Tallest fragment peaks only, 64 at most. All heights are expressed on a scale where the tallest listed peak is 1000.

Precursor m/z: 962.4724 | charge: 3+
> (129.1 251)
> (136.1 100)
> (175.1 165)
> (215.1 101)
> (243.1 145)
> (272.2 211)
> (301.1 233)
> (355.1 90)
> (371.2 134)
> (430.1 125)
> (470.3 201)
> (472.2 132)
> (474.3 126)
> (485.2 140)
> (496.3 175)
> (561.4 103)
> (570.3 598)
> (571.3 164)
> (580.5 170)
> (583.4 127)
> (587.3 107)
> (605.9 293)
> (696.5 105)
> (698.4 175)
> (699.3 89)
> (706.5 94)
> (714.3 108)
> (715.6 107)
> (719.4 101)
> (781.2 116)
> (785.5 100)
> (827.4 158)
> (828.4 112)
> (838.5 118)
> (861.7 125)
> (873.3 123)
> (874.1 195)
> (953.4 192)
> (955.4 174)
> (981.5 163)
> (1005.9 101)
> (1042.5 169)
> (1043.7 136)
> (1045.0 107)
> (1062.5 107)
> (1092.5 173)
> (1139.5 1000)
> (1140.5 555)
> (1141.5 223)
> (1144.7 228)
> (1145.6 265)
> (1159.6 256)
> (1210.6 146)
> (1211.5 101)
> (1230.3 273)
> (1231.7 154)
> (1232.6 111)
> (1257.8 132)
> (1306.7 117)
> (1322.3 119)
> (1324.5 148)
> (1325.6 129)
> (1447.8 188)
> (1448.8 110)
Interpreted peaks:
1139.5	y10
570.3	y10 2+
1140.5	y10 13C
605.9	y11 2+
129.1	b2
1144.7	b10
272.2	y2
470.3	b5
1447.8	b13
698.4	y6
496.3	y4
955.4	y8
1042.5	y9
175.1	y1
981.5	b9
827.4	y7
1231.7	b11
1324.5	y12
1210.6	y11
1043.7	y9 13C
371.2	b4
1257.8	y22 2+
1325.6	y12 13C
583.4	b6
873.3	b16 2+
1322.3	y23 2+
781.2	b14 2+
1232.6	b11 13C
1448.8	b13 13C
715.6	b13-H2O 2+
696.5	b7
1211.5	y11 13C
719.4	y13 2+
136.1	imm. Y
699.3	y6 13C
Leading candidate: GAIEVLIREYSSELNAPSQESDSHPR picked at isotope +1 (prob. 0.60) / GAIEVLIREYSSELN(deam)APSQESDSHPR (prob. 0.20)
The 1 Da shift has two readings: isotope or deamidation.

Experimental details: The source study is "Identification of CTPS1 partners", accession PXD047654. Taxon: Homo sapiens. The study asks which proteins associate with the CTP synthetase CTPS1. GFP-tagged CTPS1 or GFP alone was stably expressed in CTPS1-knockout HEK293T cells and pulled down with anti-GFP beads for interactor identification by LC-MS/MS, with four independent samples per bait. The sample: strain: HEK293T; material: cells; extract: GFP-Trap immunoprecipitate, on-bead tryptic digest. Protein digestion was performed with trypsin. Instrument and fragmentation method: Orbitrap Fusion, HCD. Expect fragment mass errors of up to 0.5 m/z.